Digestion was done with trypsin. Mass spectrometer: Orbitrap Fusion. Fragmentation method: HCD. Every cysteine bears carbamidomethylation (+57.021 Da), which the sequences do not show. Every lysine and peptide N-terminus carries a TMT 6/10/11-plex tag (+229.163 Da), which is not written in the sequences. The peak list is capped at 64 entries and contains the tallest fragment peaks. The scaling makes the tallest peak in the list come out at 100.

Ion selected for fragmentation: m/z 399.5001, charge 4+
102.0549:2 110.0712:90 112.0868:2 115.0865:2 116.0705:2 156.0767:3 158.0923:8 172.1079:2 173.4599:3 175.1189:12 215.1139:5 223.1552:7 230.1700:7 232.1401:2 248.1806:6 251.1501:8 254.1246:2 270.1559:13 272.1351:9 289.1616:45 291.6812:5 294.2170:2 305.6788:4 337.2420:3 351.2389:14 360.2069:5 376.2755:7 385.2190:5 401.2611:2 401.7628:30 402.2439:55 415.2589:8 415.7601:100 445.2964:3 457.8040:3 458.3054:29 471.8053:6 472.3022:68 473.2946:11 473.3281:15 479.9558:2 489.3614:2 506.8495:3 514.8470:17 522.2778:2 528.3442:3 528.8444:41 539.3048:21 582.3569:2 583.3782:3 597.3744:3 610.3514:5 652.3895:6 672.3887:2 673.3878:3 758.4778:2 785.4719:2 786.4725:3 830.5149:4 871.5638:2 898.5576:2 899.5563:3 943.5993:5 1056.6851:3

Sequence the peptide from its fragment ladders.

Neutral precursor mass: 1593.971 Da, from m/z 399.5001 at charge 4+.

We read the y series from the C-terminus, starting from water plus a proton (19.018):
y1 175.1189: +156.1011 = R
y2 232.1401: +57.0212 = G
y3 289.1616: +57.0215 = G
y4 402.2439: +113.0823 = L/I
y5 539.3048: +137.0609 = H
y6 652.3895: +113.0847 = L/I
Between the last y ion and the whole peptide (MH+): 942.59 = a gap, not read here

The b series is read from the N-terminus and starts from a proton (1.007):
b ion 830.5149: +829.5076 = a gap, not read here
b ion 943.5993: +113.0844 = L/I
b ion 1056.6851: +113.0858 = L/I

What the steps support is (829.5076 Da)LLHLGGR; they leave the rest open. I and L are not distinguished.

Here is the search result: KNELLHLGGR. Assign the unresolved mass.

Gap 829.5076 -> [+229.1629]-K[+229.1629]NE (829.506)
Peptide mass: 1593.972 Da (calculated).

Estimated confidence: very high, 99%
Annotation:
mz,ion
415.7601,b3++
110.0712,immonium H
472.3022,b4++
402.2439,y4
289.1616,y3
528.8444,b5++
539.3048,y5
351.2389,b2++
270.1559,y5++
175.1189,y1
272.1351,y3-NH3
158.0923,y1-NH3
251.1501,int. LH
230.1700,whole tag
223.1552,int. LH-CO
652.3895,y6
385.2190,y4-NH3
943.5993,b4
215.1139,y2-NH3
830.5149,b3
597.3744,b6++
1056.6851,b5
522.2778,y5-NH3
112.0868,immonium R-NH3
232.1401,y2
102.0549,immonium E
294.2170,b1++